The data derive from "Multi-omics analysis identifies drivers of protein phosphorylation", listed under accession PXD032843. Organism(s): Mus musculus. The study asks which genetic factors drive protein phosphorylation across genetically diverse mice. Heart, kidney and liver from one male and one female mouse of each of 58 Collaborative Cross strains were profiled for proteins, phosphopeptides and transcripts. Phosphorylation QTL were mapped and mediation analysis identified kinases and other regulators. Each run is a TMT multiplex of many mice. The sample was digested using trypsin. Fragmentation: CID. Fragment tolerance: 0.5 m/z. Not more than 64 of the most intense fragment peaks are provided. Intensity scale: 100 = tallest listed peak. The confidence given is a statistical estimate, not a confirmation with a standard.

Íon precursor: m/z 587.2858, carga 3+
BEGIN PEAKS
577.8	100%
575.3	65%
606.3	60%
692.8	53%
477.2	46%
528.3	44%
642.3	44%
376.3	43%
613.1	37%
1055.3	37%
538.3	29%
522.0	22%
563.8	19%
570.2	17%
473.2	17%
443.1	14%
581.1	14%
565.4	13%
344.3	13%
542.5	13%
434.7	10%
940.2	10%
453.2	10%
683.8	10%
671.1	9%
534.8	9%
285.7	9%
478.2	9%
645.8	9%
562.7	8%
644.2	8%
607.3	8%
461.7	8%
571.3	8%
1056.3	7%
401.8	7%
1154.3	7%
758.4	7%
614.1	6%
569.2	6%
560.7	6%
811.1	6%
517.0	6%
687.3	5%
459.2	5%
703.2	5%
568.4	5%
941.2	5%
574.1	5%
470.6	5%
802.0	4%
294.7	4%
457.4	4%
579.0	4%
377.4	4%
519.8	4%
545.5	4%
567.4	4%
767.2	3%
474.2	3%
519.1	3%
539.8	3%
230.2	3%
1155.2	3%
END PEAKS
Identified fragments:
| m/z | ion |
|---|---|
| 376.3 | y_1+ |
| 377.4 | y_1+ M+1 |
| 459.2 | y_2-H2O+ |
| 461.7 | b_6-H2O++ |
| 470.6 | b_6++ |
| 477.2 | y_2+ |
| 478.2 | y_2+ M+1 |
| 519.1 | b_7-H2O++ |
| 528.3 | b_7++ |
| 565.4 | y_8-H2O++ |
| 574.1 | y_8++ |
| 577.8 | b_8++ |
| 581.1 | prec-H2O+++ |
| 606.3 | y_3+ |
| 607.3 | y_3+ M+1 |
| 613.1 | b_3+ |
| 614.1 | b_3+ M+1 |
| 642.3 | b_9++ |
| 644.2 | b_10-H3PO4++ |
| 683.8 | b_10-H2O++ |
| 687.3 | y_4-H2O+ |
| 692.8 | b_10++ |
| 811.1 | b_5+ |
| 940.2 | b_6+ |
| 941.2 | b_6+ M+1 |
| 1055.3 | b_7+ |
| 1154.3 | b_8+ |
| 1155.2 | b_8+ M+1 |
Peptide: (tmt)-SS(ph)EPTEDVETK(tmt)
ID confidence: low
Other possibilities: (tmt)-S(ph)SEPTEDVETK(tmt) [very low]; (tmt)-SSEPT(ph)EDVETK(tmt) [very low]
The site of the modification is ambiguous.
Neutral mass: 1758.836 Da